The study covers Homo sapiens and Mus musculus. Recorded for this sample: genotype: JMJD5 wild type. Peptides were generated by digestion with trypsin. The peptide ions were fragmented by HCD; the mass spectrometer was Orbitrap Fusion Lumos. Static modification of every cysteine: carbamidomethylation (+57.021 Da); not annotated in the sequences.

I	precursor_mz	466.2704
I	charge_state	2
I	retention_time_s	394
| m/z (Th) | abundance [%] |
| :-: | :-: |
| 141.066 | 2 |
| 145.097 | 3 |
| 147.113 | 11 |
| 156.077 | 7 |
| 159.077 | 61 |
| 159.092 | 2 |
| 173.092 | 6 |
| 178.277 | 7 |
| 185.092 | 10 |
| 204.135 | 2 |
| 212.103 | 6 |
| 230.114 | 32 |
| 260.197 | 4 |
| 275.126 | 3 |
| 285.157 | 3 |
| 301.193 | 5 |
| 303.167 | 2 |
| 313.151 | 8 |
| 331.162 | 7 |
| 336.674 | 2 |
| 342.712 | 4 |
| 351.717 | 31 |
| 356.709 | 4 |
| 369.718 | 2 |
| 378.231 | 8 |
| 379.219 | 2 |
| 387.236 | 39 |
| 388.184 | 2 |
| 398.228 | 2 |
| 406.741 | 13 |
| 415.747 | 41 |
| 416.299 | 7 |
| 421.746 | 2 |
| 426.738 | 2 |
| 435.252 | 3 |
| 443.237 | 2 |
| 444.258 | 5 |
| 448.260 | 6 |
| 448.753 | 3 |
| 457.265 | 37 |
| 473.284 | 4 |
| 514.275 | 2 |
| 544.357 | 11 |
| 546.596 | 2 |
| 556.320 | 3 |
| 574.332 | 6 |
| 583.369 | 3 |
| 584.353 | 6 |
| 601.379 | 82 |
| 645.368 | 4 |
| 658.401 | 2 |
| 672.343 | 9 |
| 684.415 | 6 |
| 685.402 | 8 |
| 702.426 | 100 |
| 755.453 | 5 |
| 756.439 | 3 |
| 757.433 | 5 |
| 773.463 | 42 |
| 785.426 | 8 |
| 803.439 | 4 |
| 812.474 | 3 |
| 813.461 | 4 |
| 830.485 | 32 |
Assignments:
147.113 y1 +K
260.197 y2 +L
416.299 y3 +R
544.357 y4 +Q
601.379 y5 +G
301.193 y5^2
702.426 y6 +T
351.717 y6^2
773.463 y7 +A
387.236 y7^2
830.485 y8 +G
415.747 y8^2
159.077 b2 +TG
230.114 b3 +A
331.162 b4 +T
388.184 b5 +G
672.343 b7 +QR
336.674 b7^2
785.426 b8 +L
584.353 y5-NH3
684.415 y6-H2O
685.402 y6-NH3
342.712 y6-H2O^2
755.453 y7-H2O
756.439 y7-NH3
378.231 y7-H2O^2
812.474 y8-H2O
813.461 y8-NH3
406.741 y8-H2O^2
141.066 b2-H2O
212.103 b3-H2O
313.151 b4-H2O
303.167 a4
757.433 a8
457.265 precursor-H2O^2
145.097 int AT-CO
173.092 int AT
443.237 int TGQR
ID: TGATGQRLK
Estimated confidence: 99%
PTMs: none
Matched intensity: 87%
Cleavages seen: 8 of 8
Measured neutral mass: 930.526 Da
Order taken from the database: none